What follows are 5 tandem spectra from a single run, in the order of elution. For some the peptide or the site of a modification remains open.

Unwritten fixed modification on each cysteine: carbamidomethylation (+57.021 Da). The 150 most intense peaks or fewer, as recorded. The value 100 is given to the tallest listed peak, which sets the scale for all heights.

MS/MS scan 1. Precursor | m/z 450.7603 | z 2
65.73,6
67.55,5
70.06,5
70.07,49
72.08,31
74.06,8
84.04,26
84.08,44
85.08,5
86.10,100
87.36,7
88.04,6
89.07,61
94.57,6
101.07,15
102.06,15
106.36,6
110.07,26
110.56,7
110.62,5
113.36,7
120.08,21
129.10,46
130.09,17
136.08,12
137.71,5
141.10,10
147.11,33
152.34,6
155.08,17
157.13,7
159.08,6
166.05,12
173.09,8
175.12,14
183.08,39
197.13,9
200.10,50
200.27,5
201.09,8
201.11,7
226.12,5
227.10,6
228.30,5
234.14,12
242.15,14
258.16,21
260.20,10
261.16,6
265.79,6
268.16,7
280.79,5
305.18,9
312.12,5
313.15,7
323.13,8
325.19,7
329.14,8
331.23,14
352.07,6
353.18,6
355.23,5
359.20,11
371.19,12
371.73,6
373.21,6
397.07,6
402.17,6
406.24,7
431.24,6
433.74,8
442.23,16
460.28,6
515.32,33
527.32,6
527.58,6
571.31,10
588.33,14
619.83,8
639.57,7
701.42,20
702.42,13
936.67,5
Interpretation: AQIQEAIK (confidence 0.95)
Modified residues: none
Elemental formula: C39H69N11O13
Cleavages seen: 6 of 7
Protein's organism: Sparus aurata
Precursor neutral mass: 899.506 Da
Marked peaks: imm E-H2O = 84.04, imm K-NH3 = 84.08, imm K-NH3 13C = 85.08, imm L/I = 86.10, imm Q = 101.07, imm E = 102.06, y1-H2O = 129.10, y1-NH3 = 130.09, y1 = 147.11, b2-NH3 = 183.08, b2 = 200.10, b2 13C = 201.11, y2 = 260.20, int(QEA) = 329.14, y3 = 331.23, int(IQE-H2O) = 353.18, int(IQE) = 371.19, y7-H2O²⁺ = 406.24, int(IQEA) = 442.23, y4 = 460.28, y5-NH3 = 571.31, y5 = 588.33, y6 = 701.42, y6 13C = 702.42

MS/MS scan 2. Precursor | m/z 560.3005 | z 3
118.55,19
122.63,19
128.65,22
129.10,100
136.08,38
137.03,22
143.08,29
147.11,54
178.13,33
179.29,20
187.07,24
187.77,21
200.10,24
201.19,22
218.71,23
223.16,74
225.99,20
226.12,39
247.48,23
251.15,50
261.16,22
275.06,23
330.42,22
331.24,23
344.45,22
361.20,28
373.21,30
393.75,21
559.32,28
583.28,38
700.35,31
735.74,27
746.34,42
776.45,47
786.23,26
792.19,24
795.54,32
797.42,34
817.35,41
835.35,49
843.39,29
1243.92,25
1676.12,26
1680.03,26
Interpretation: unidentified
Precursor neutral mass: 1677.880 Da

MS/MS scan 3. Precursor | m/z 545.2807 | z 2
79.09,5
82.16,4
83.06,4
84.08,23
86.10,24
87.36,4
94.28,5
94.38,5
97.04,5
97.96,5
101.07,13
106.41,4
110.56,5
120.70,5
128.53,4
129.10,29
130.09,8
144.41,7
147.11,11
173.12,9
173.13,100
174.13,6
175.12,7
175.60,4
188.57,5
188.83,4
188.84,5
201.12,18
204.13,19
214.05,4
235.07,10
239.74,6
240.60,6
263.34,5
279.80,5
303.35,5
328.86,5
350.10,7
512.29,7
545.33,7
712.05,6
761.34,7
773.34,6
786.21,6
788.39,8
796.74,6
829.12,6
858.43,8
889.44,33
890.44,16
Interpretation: unassigned
Precursor neutral mass: 1088.547 Da

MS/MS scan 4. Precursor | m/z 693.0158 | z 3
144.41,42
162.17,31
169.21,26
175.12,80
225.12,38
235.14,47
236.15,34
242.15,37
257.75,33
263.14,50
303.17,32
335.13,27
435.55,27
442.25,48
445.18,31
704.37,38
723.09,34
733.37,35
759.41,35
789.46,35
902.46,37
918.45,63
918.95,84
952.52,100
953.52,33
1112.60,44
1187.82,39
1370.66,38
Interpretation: LQQLFRDVEDEETWIR (confidence 0.60)
Precursor neutral mass: 2076.026 Da
Marked peaks: y1 = 175.12, b2-NH3 = 225.12, b2 = 242.15, b7-H2O²⁺ = 442.25, y5 = 704.37, y14²⁺ = 918.45, y14²⁺ 13C = 918.95

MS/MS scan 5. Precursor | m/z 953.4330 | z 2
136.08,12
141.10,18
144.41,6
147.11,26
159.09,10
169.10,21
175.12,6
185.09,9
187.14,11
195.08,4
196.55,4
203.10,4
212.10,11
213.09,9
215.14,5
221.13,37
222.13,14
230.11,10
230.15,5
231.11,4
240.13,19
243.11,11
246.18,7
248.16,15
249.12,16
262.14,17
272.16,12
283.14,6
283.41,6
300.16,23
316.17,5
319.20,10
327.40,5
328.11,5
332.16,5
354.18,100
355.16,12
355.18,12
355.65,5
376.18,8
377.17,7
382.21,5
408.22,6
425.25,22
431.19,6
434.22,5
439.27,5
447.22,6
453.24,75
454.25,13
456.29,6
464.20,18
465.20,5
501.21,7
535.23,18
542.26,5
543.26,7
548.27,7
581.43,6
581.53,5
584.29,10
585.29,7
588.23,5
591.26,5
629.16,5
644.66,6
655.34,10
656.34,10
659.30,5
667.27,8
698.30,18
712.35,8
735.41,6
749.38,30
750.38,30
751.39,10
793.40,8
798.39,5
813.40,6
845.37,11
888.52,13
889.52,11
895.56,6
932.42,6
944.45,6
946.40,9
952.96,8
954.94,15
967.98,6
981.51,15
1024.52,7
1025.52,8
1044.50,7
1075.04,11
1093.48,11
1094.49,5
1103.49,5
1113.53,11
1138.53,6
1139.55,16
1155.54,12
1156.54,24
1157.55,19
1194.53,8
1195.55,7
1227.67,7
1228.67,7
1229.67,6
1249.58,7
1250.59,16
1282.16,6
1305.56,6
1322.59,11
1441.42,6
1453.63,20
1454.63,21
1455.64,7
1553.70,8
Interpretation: none found
Precursor neutral mass: 1904.851 Da

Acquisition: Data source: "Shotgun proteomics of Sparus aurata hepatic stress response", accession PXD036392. Taxon: Sparus aurata. Experimental condition: material: liver; trial: overcrowding; time: 54 days. Proteins were digested with trypsin. The mass spectrometer used for acquisition was Q Exactive.